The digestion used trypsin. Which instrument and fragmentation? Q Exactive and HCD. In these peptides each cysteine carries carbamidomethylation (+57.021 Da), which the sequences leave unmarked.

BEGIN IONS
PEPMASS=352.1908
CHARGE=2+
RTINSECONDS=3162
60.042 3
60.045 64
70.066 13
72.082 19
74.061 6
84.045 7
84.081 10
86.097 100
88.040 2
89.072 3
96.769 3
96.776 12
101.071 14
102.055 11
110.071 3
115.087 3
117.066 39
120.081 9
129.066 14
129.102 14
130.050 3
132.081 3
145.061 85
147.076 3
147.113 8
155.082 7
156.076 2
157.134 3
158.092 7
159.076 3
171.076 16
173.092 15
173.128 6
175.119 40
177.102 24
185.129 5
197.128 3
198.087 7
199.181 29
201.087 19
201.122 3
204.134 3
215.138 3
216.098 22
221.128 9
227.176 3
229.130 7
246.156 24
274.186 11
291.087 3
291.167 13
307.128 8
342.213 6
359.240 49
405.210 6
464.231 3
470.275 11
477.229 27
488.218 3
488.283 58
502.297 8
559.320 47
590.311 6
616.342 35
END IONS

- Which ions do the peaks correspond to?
  - 175.119: y1
- 246.156: y2
- 359.240: y3
- 488.283: y4
- 559.320: y5
- 616.342: y6
- 145.061: b2
- 216.098: b3
- 158.092: y1-NH3
- 229.130: y2-NH3
- 342.213: y3-NH3
- 470.275: y4-H2O
- 198.087: b3-H2O
- 60.045: a1
- 117.066: a2
- 101.071: int GA-CO
- 129.066: int GA
- 157.134: int LA-CO
- 173.092: int AE-CO
- 185.129: int LA
- 201.087: int AE
- 84.045: immonium E-H2O
- 86.097: immonium L/I
- 102.055: immonium E

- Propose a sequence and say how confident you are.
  {"SGAELAR": "very strong"}

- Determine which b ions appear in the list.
  b2 and b3.